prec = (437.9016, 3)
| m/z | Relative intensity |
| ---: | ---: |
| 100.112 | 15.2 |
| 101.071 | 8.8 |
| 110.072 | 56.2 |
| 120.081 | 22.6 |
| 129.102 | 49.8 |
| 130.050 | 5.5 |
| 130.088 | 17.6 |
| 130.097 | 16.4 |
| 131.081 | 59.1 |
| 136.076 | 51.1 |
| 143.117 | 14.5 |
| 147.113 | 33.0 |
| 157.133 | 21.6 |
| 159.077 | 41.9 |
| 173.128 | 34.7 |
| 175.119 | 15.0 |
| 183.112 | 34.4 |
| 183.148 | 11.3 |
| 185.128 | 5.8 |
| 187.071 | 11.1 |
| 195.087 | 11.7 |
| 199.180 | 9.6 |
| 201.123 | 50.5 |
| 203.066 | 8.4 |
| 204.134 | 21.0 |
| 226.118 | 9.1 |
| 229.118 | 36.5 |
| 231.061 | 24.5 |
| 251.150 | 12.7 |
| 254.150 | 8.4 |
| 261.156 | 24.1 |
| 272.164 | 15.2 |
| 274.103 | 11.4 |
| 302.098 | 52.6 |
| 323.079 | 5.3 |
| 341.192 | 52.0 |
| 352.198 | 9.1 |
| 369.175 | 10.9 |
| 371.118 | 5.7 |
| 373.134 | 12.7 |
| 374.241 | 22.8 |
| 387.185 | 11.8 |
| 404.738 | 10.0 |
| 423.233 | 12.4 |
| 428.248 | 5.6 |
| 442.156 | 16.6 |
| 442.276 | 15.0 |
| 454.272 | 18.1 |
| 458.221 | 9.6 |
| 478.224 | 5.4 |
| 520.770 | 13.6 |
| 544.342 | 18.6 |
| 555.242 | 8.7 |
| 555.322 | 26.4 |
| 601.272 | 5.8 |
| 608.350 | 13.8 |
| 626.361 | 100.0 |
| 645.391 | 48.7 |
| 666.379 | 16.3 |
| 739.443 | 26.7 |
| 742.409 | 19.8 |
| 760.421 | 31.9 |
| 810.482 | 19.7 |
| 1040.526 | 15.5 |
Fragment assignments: [(147.113, "y1"), (204.134, "y2"), (341.192, "y3"), (454.272, "y4"), (555.322, "y5"), (626.361, "y6"), (739.443, "y7"), (810.482, "y8"), (1040.526, "y10"), (520.770, "y10^2+"), (201.123, "b2"), (272.164, "b3"), (387.185, "b4"), (129.102, "y1-H2O"), (130.088, "y1-NH3"), (608.350, "y6-H2O"), (183.112, "b2-H2O"), (254.150, "b3-H2O"), (369.175, "b4-H2O"), (555.242, "b6-H2O"), (173.128, "a2"), (131.081, "int. SA-CO"), (157.133, "int. AI-CO"), (159.077, "int. SA"), (185.128, "int. AI"), (187.071, "int. AN[Deamidated]"), (195.087, "int. HG"), (203.066, "int. N[Deamidated]D-CO"), (231.061, "int. N[Deamidated]D"), (251.150, "int. LH"), (274.103, "int. SAN[Deamidated]"), (302.098, "int. AN[Deamidated]D"), (352.198, "int. TLH"), (373.134, "int. AN[Deamidated]DA"), (423.233, "int. ATLH"), (110.072, "imm. H")]
Ranked matches: {"ISAN[Deamidated]DAIATLHGK": 0.99}
Molecular formula: C56H94N16O20
Theoretical neutral mass: 1310.6830 Da
Matched intensity: 66%

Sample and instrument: Origin (species): Homo sapiens. Sample details: method: label-free. Enzyme used for proteolysis: trypsin. Fragmentation: HCD.